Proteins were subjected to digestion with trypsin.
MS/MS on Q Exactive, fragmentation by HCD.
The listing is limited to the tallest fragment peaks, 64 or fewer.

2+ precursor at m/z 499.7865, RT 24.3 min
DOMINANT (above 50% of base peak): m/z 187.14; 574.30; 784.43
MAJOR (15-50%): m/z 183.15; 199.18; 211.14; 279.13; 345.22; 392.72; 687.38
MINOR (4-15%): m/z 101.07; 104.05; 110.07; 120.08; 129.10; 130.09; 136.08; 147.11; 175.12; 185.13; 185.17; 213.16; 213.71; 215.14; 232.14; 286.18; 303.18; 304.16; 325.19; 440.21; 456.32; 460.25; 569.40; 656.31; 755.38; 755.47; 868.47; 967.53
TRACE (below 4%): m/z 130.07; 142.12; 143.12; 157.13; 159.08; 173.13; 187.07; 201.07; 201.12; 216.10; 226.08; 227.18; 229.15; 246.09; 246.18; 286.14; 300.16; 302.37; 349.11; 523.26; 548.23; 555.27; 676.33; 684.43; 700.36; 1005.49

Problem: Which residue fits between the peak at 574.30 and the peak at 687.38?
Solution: The residue matching the gap of 113.08 is leucine or isoleucine (L/I), residue mass 113.08.

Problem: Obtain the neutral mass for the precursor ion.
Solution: The m/z less the proton mass (1.00728), all multiplied by 2, is 997.558 Da.

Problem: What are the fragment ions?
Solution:
* 175.12 = y1
* 232.14 = y2
* 345.22 = y3
* 460.25 = y4
* 574.30 = y5
* 687.38 = y6
* 784.43 = y7
* 392.72 = y7^2
* 215.14 = b2
* 279.13 = y5-NH3^2
* 187.14 = a2
* 183.15 = int(IP-CO)
* 211.14 = int(IP)
* 286.14 = int(DIG)
* 325.19 = int(PLN)
* 440.21 = int(PLND)

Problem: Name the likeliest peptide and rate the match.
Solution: TIPLNDIGR, probability 0.99

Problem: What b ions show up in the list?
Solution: b2.

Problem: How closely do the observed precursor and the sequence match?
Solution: Compared with the calculated m/z (499.7851), the error amounts to +2.8 ppm.